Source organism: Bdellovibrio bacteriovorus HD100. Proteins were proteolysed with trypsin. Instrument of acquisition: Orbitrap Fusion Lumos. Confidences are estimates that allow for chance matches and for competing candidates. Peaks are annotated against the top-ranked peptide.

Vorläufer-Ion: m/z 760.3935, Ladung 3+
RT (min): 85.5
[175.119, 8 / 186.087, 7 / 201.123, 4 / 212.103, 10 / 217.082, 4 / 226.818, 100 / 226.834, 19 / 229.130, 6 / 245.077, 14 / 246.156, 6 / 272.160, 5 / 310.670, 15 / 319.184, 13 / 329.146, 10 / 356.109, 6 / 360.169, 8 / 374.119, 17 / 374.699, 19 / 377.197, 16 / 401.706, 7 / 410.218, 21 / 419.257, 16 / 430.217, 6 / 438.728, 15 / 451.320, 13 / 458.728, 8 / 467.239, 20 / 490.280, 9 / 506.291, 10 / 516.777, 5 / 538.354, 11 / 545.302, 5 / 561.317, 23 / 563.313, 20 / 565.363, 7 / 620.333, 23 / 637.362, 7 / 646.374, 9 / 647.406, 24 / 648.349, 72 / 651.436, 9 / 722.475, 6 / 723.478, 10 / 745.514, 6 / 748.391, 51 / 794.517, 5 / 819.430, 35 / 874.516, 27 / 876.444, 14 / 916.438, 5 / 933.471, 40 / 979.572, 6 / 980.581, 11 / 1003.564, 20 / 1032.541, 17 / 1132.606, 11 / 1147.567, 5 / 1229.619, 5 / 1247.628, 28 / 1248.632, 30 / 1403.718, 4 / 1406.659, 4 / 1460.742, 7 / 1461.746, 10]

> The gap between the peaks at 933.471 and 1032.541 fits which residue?
The gap comes to 99.070. The residue that fits is valine (V), residue mass 99.068.

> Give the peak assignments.
m/z 175.119: y1 +R
m/z 246.156: y2 +A
m/z 377.197: y3 +M
m/z 490.280: y4 +I
m/z 561.317: y5 +A
m/z 648.349: y6 +S
m/z 874.516: y8 +LI
m/z 1003.564: y9 +E
m/z 1132.606: y10 +E
m/z 1247.628: y11 +D
m/z 1403.718: y13 +GV
m/z 1460.742: y14 +G
m/z 419.257: b1 +[TMTpro]-N
m/z 506.291: b2 +S
m/z 563.313: b3 +G
m/z 620.333: b4 +G
m/z 748.391: b5 +Q
m/z 819.430: b6 +A
m/z 876.444: b7 +G
m/z 933.471: b8 +G
m/z 1032.541: b9 +V
m/z 1147.567: b10 +D
m/z 229.130: y2-NH3
m/z 360.169: y3-NH3
m/z 1229.619: y11-H2O
m/z 545.302: b3-H2O
m/z 916.438: b8-NH3
m/z 186.087: int. GQ
m/z 201.123: int. IS
m/z 217.082: int. DE-CO
m/z 245.077: int. DE
m/z 272.160: int. ISA
m/z 329.146: int. GGVD
m/z 356.109: int. DEE-H2O
m/z 374.119: int. DEE
m/z 1248.632: y11+i
m/z 1461.746: y14+i

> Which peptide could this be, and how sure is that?
[TMTpro]-NSGGQAGGVDEELISAIMAR
Reliability: near certain

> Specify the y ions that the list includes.
y1, y2, y3, y4, y5, y6, y8, y9, y10, y11, y13 and y14.

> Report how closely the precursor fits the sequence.
The computed m/z is 760.3922; the error is therefore +1.7 ppm.

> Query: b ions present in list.
b1, b2, b3, b4, b5, b6, b7, b8, b9 and b10.

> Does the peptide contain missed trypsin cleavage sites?
Zero missed sites.